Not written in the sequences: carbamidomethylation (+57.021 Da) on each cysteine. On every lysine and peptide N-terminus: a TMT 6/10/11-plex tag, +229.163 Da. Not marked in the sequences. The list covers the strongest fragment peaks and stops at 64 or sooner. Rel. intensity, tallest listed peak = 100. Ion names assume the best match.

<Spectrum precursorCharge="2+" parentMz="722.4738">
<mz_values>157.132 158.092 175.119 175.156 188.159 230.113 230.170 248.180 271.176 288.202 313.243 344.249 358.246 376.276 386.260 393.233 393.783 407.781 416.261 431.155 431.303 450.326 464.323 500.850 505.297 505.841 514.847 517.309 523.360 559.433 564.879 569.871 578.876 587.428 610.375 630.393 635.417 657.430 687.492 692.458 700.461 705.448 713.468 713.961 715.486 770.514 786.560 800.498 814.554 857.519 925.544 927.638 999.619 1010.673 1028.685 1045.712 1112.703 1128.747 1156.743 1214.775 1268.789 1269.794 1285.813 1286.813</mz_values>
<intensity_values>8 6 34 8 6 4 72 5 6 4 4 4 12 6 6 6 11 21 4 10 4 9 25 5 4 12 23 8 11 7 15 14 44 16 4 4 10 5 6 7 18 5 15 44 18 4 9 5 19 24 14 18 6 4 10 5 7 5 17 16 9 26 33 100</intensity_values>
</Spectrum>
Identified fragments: 175.12 = y1 +R, 288.20 = y2 +I, 416.26 = y3 +Q, 517.31 = y4 +T, 630.39 = y5 +I, 800.50 = y7 +AV, 857.52 = y8 +G, 587.43 = b1 +K, 715.49 = b3 +GA, 814.55 = b4 +V, 407.78 = b4++, 927.64 = b5 +I, 464.32 = b5++, 1028.69 = b6 +T, 514.85 = b6++, 1156.74 = b7 +Q, 578.88 = b7++, 635.42 = b8++ +I, 158.09 = y1-NH3, 271.18 = y2-NH3, 1010.67 = b6-H2O, 505.84 = b6-H2O++, 569.87 = b7-H2O++, 559.43 = a1, 687.49 = a3, 786.56 = a4, 1128.75 = a7, 713.47 = parent-H2O++, 713.96 = parent-NH3++, 230.11 = int TQ, 230.17 = tag ion
Best candidate: KGAVITQIR
Probability: 0.99
Modified residues: only the fixed ones; Formula: C59[13C]8H120N16[15N]2O16; Mass error: -0.6 ppm; Matched intensity: 56%; Bond coverage: 8 of 8; Protein: Vigilin (Hdlbp, Q8VDJ3); Location: 1071-1079; Stretches of unproven order: none

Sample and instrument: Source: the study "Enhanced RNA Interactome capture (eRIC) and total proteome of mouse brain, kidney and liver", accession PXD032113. The sample is from Mus musculus. Sample details: strain: C57BL/6J; genotype: wild type. The peptides result from digestion with trypsin. The instrument used was Orbitrap Fusion Lumos.